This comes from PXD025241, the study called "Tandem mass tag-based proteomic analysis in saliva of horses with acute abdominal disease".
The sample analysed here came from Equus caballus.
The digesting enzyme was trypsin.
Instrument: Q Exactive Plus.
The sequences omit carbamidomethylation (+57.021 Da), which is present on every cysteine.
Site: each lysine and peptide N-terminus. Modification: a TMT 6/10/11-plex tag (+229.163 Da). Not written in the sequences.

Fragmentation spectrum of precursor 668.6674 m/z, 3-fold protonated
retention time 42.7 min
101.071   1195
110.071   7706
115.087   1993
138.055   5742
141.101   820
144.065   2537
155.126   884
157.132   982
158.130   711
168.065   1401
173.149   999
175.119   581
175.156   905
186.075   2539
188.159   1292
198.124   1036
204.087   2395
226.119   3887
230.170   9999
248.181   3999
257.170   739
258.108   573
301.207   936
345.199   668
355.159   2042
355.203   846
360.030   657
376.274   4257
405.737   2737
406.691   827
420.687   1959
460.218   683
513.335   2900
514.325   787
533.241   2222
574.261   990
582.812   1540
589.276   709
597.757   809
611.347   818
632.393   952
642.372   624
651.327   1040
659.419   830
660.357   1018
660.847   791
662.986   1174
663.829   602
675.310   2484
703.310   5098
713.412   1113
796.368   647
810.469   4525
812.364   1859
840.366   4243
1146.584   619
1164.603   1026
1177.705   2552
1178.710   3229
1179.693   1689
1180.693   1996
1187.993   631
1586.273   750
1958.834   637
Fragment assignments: 376.274: y1+ +K, 513.335: y2+ +H, 257.170: y2++, 642.372: y3+ +E, 713.412: y4+ +A, 810.469: y5+ +P, 405.737: y5++, 1164.603: y8+ +PQE, 582.812: y8++, 345.199: b1+ +D, 460.218: b2+ +D, 574.261: b3+ +N, 703.310: b4+ +E, 840.366: b5+ +H, 420.687: b5++, 533.241: b7++ +PQ, 597.757: b8++ +E, 675.310: a4+, 662.986: p-NH3+++, 355.159: internal PQE, 101.071: imm Q, 110.071: imm H, 230.170: tag ion
Peptide call: DDNEHPQEPAEHK 0.99
Modifications: only the fixed ones | Molecular formula: C79[13C]8H132N22[15N]2O30 | Calculated monoisotopic mass: 2002.9750 Da | Mass error: +2.7 ppm | Backbone bonds with an ion: 11 of 12 | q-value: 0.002 | Observed mass: 2002.980 Da